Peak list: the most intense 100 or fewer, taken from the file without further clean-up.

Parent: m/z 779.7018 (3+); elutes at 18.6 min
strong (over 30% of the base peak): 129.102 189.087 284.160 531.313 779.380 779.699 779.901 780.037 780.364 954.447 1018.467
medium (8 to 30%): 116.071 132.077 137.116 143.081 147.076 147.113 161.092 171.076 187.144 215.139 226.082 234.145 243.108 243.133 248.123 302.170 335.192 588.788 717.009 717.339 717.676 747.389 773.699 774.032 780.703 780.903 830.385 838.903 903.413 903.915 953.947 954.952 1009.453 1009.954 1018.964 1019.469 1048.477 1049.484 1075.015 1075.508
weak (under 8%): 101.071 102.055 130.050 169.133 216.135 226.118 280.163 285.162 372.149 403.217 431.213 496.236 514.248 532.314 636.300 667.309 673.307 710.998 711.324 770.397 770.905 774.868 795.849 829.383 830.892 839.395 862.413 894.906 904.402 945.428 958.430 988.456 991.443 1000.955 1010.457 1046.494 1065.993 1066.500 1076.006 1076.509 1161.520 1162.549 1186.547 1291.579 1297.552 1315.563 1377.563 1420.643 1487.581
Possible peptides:
1. STIETEQKEDKGEDSEPVTSK 99%
Modified residues: none | Chemical formula: C95H157N25O43 | Mass error: -1.3 ppm | Matched intensity: 71% | Source protein: Protein enabled homolog (ENAH, Q8N8S7) | Residues: 463-483 | Neutral mass: 2336.084 Da
Fragment annotation: y1 = 147.113; y2 = 234.145; y3 = 335.192; y5 = 531.313; y7 = 747.389; y8 = 862.413; y9 = 991.443; y9(2+) = 496.236; y10 = 1048.477; y11(2+) = 588.788; y13 = 1420.643; y14(2+) = 774.868; y15(2+) = 838.903; y16(2+) = 903.413; y17(2+) = 953.947; y18(2+) = 1018.467; y19(2+) = 1075.015; y19(3+) = 717.009; b2 = 189.087; b3 = 302.170; b4 = 431.213; b9 = 1046.494; b10 = 1161.520; b14(2+) = 795.849; y1-H2O = 129.102; y2-H2O = 216.135; y18-H2O(2+) = 1009.453; y19-H2O(2+) = 1065.993; y19-NH3(2+) = 1066.500; b2-H2O = 171.076; b3-H2O = 284.160; b5-H2O = 514.248; b11-H2O(2+) = 636.300; a2 = 161.092; a4 = 403.217; precursor-H2O(3+) = 773.699; precursor(3+) = 779.699; internal TI-CO = 187.144; internal TI = 215.139; internal IE = 243.133; Q immonium = 101.071; E immonium = 102.055; b3-H2O 13C = 285.162; y5 13C = 532.314; y19(3+) 13C = 717.339; y19(3+) 13C2 = 717.676; precursor-H2O(3+) 13C = 774.032; precursor(3+) 13C = 780.037; precursor(3+) 13C2 = 780.364; precursor(3+) 13C3 = 780.703; y16(2+) 13C = 903.915; y17(2+) 13C = 954.447; y17(2+) 13C2 = 954.952; y18-H2O(2+) 13C = 1009.954; y18-H2O(2+) 13C2 = 1010.457; y18(2+) 13C = 1018.964; y18(2+) 13C2 = 1019.469; y10 13C = 1049.484; y19(2+) 13C = 1075.508; y19(2+) 13C2 = 1076.006; y19(2+) 13C3 = 1076.509

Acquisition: Derived from Homo sapiens. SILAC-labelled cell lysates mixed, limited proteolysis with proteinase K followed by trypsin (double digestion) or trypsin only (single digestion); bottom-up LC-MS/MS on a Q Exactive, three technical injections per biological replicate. The sample: material: cell lysate; method: SILAC, Q Exactive; silac pair: MCF-10A vs MCF-7. Acquired with HCD fragmentation.